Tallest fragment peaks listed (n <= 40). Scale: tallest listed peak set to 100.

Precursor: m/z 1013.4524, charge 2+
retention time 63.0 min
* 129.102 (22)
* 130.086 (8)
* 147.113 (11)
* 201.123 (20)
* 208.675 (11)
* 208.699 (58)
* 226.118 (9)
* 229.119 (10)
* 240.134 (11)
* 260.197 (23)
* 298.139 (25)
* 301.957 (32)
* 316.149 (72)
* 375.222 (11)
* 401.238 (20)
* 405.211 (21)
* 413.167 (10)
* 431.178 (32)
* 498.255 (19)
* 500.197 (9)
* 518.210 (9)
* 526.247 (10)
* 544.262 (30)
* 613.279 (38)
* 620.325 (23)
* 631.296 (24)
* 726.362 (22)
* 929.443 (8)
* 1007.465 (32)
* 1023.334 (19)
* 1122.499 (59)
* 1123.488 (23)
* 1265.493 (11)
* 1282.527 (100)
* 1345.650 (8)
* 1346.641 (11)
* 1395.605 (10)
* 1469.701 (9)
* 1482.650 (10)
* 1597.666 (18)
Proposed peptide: ISDLDSIC(+57.02)N(+0.98)GNTDSSADLK
Confidence: 0.98
Chemical formula: C80H132N22O37S; Calculated monoisotopic mass: 2024.8844 Da; Mass error: +2.9 ppm; Share of listed intensity explained: 69%; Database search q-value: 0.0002
Marked peaks:
m/z 129.102: y1-H2O
m/z 130.086: y1-NH3
m/z 147.113: y1
m/z 201.123: b2
m/z 229.119: int DL
m/z 260.197: y2
m/z 298.139: b3-H2O
m/z 316.149: b3
m/z 375.222: y3
m/z 431.178: int SDLD
m/z 526.247: b5-H2O
m/z 544.262: b5
m/z 613.279: b6-H2O
m/z 620.325: y6
m/z 631.296: b6
m/z 726.362: b7-H2O
m/z 1007.465: y10
m/z 1122.499: y11
m/z 1265.493: y12-NH3
m/z 1282.527: y12
m/z 1395.605: y13
m/z 1482.650: y14
m/z 1597.666: y15

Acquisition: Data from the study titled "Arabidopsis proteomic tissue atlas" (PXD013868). Sample origin: Arabidopsis thaliana. The sample: strain: Columbia-0; genotype: wild type. Protease used: trypsin. The measurements used Q Exactive HF as the mass spectrometer and HCD for fragmentation.